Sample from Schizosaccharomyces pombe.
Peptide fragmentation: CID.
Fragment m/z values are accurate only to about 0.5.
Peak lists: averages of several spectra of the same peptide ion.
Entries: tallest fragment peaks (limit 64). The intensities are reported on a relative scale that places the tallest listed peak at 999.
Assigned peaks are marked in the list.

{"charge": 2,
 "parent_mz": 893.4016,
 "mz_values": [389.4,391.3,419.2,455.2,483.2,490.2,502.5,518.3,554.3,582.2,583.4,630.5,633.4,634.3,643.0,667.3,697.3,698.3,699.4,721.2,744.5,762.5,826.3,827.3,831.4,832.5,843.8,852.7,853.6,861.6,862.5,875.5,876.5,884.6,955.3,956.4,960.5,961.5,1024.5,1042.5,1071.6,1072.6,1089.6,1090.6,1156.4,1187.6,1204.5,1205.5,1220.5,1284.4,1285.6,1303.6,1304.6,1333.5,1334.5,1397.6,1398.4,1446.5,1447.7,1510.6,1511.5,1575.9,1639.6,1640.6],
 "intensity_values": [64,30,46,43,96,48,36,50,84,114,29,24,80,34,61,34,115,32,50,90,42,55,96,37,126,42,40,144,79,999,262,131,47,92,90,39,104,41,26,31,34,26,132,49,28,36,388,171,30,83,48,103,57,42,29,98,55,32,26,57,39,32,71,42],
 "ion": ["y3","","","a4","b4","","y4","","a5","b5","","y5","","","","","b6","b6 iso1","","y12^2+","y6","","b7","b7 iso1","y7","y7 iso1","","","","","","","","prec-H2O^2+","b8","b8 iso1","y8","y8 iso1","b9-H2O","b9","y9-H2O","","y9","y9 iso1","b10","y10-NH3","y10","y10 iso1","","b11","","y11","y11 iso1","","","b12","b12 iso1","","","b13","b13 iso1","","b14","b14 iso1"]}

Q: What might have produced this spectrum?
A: Q[-17.0265]SM[+15.9949]HVDEESNQILEK
Confidence in the match: 0.99

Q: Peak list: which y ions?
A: y3, y4, y5, y6, y7, y8, y9, y10, y11 and y12.

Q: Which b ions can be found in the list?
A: b4, b5, b6, b7, b8, b9, b10, b11, b12, b13 and b14.